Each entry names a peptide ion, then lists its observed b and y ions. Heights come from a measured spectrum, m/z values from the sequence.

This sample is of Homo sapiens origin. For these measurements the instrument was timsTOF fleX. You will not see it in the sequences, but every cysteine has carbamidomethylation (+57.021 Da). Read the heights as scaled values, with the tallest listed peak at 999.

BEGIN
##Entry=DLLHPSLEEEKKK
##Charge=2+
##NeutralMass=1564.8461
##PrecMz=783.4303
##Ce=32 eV
403.303,999 <y3>;
479.261,886 <b4>;
990.547,310 <y8>;
1087.599,281 <y9>;
1224.658,718 <y10>
END

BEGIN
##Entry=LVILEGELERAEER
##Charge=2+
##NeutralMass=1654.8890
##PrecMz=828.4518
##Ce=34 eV
304.162,342 <y2>;
326.244,999 <b3>;
504.241,742 <y4>;
1352.742,742 <b12>;
1481.785,614 <b13>
END

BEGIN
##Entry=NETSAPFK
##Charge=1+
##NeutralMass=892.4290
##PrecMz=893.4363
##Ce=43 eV
294.181,390 <y2>;
391.234,999 <y3>;
503.210,548 <b5>;
549.303,219 <y5>;
600.262,152 <b6>
END

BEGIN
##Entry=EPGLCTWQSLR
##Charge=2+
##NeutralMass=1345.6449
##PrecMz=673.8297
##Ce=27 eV
288.203,487 <y2>;
375.235,999 <y3>;
503.294,406 <y4>;
689.373,612 <y5>;
790.421,606 <y6>;
950.451,924 <y7>;
972.424,237 <b8>;
1063.535,300 <y8>;
1120.557,237 <y9>;
1172.541,387 <b10>
END

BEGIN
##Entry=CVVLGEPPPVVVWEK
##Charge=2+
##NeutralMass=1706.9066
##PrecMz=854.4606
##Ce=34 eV
359.175,709 <b3>;
462.235,304 <y3>;
472.259,413 <b4>;
529.280,174 <b5>;
561.303,405 <y4>;
658.323,138 <b6>;
660.372,362 <y5>;
856.493,290 <y7>;
1050.598,261 <y9>;
1179.641,384 <y10>;
1236.662,239 <y11>;
1349.746,999 <y12>
END

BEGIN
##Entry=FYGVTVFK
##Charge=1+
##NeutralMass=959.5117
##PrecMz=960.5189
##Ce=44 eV
368.160,655 <b3>;
393.250,964 <y3>;
467.229,190 <b4>;
494.297,646 <y4>;
568.277,439 <b5>;
650.387,301 <y6>;
667.345,319 <b6>;
813.451,568 <y7>;
814.413,999 <b7>
END